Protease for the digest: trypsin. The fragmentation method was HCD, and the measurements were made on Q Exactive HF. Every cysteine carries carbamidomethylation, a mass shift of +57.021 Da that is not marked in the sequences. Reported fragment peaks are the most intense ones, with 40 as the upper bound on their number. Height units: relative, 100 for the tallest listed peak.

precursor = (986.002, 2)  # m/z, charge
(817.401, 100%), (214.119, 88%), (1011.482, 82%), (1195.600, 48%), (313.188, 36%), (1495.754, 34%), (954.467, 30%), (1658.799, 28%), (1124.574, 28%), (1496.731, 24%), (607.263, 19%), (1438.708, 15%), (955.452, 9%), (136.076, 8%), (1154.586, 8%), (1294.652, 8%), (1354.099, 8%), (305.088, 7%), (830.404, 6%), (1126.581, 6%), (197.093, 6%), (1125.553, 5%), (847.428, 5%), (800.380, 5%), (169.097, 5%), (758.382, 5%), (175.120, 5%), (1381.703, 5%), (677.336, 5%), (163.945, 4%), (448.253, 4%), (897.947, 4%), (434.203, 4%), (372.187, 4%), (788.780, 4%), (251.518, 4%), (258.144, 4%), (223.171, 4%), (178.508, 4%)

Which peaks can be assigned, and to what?
- 817.401: y8
- 214.119: b2
- 1011.482: y10
- 1195.600: y12
- 313.188: b3
- 1495.754: y16
- 954.467: y9
- 1658.799: y17
- 1124.574: y11
- 607.263: y6
- 1438.708: y15
- 136.076: immonium Y
- 1154.586: b12
- 1294.652: y13
- 830.404: b9-NH3
- 197.093: b2-NH3
- 847.428: b9
- 800.380: y8-NH3
- 758.382: b8-H2O
- 175.120: y1
- 1381.703: y14
- 677.336: b7
- 434.203: internal NVYG
- 258.144: internal SVA

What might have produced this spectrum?
VNVYGGSVAIGHPLGCSGAR (confidence 0.99)

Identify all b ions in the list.
b2, b3, b7, b9 and b12.